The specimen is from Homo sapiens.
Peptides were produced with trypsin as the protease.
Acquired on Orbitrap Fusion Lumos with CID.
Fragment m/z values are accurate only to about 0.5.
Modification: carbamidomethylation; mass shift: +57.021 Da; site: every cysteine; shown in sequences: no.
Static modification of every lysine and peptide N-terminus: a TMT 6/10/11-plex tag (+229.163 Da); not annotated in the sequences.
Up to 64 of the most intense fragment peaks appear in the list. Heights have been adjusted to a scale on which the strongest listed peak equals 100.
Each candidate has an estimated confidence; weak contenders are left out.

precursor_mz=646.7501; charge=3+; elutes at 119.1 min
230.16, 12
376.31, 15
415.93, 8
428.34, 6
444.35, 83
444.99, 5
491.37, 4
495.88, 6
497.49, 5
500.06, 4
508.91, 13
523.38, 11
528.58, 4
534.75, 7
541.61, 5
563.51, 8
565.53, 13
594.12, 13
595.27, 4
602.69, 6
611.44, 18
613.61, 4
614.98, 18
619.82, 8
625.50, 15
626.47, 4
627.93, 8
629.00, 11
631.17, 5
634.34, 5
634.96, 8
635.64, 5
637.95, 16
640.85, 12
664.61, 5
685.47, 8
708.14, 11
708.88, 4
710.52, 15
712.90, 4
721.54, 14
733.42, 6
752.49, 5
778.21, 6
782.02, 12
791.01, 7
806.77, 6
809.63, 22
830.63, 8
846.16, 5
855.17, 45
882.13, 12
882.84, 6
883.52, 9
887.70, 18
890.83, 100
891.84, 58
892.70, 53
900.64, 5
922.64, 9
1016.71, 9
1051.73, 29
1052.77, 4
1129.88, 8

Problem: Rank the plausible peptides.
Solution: PGLNVVLEGPKK
Certainty: firm, 99%

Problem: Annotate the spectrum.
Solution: 376.31 y1, 415.93 y3^2, 444.35 y4^2, 497.49 b3, 508.91 y5^2, 565.53 y6^2, 611.44 b4, 614.98 y7^2, 640.85 parent-H2O^3, 664.61 y8^2, 710.52 b5, 721.54 y9^2, 778.21 y10^2, 782.02 b11^2, 806.77 y11^2, 809.63 b6, 830.63 y3, 887.70 y4, 922.64 b7, 1016.71 y5, 1051.73 b8, 1052.77 b8+i, 1129.88 y6

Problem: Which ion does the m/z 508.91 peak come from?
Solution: Peak m/z 508.91 -> y5^2: the last 5 residues (EGPKK), charge 2+.

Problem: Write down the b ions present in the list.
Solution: b3, b4, b5, b6, b7, b8 and b11.

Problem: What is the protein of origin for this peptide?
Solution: Probable rRNA-processing protein EBP2 (EBNA1BP2, Q99848), residues 34 to 45.

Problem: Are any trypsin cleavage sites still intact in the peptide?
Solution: Yes, 1: after K11.